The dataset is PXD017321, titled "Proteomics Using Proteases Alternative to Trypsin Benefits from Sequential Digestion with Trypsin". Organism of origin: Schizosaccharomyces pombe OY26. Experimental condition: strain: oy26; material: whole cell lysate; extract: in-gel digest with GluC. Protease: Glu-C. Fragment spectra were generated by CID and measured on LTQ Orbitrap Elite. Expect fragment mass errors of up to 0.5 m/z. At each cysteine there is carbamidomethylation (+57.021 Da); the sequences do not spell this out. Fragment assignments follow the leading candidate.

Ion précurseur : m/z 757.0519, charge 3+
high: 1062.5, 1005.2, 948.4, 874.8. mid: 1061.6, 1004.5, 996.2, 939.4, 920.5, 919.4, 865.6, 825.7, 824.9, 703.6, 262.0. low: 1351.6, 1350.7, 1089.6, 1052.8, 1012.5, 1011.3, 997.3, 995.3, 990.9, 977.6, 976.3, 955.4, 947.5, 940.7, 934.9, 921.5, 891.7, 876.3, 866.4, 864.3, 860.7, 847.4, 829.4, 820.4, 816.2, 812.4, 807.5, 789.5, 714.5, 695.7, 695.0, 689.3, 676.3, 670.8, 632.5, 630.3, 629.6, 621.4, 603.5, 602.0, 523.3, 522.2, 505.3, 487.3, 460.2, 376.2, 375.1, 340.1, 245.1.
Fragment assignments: y2 (262.0), y3 (375.1), y4 (522.2), y12 (1350.7), b8 (820.4), b9 (919.4), b9²⁺ (460.2), b12²⁺ (630.3), b13²⁺ (703.6), b15²⁺ (789.5), b16²⁺ (824.9), b17²⁺ (874.8), b18²⁺ (948.4), b19²⁺ (1004.5), b20²⁺ (1061.6), y2-NH3 (245.1), b17-H2O²⁺ (865.6), b18-NH3²⁺ or b18-H2O²⁺ (939.4), y4+i (523.3), b9+i (920.5)
Best hit: VIGIHWGGVPNEFNGAVFINE, 99%
Mods: none | Formula: C106H153N27O29 | Share of listed intensity explained: 54% | Cleavages seen: 10 of 20 | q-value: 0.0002 | Protein match: Glutamyl endopeptidase (sspA, P0C1U8) | Residues: 248-268 | Species: Staphylococcus aureus | Measured neutral mass: 2268.134 Da